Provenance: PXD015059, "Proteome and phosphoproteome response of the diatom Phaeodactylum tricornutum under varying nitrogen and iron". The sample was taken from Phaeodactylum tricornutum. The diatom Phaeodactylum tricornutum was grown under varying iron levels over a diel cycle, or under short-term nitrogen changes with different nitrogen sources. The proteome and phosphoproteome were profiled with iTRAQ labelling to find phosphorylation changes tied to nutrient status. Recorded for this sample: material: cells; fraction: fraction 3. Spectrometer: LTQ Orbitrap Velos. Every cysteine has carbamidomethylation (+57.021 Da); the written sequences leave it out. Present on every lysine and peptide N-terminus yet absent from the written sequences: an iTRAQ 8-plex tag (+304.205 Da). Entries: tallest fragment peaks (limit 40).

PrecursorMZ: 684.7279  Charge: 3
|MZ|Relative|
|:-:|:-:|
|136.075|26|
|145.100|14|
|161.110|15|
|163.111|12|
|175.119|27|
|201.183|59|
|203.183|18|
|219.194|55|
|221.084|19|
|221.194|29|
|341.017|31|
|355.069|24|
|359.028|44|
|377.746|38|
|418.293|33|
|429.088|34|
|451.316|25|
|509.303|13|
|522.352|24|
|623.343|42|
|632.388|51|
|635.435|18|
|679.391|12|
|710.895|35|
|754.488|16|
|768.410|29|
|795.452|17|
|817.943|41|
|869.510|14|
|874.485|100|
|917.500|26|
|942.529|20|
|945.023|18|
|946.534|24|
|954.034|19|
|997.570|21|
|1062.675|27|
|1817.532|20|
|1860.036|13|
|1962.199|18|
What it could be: {"LVDYFLQDFKR": "almost certain"}
Formula: C83[13C]14H150N22[15N]2O24; Monoisotopic mass: 2051.1665 Da; Error: -2.3 ppm; Cleavages seen: 9 of 10; Neutral mass: 2051.162 Da
Marked peaks:
immonium Y	136.075
y1	175.119
y3++	377.746
b1	418.293
b3	632.388
y8++	710.895
y3	754.488
y9++	768.410
b4	795.452
y10++	817.943
y4	869.510
b5	942.529
y5	997.570
b10-H2O	1860.036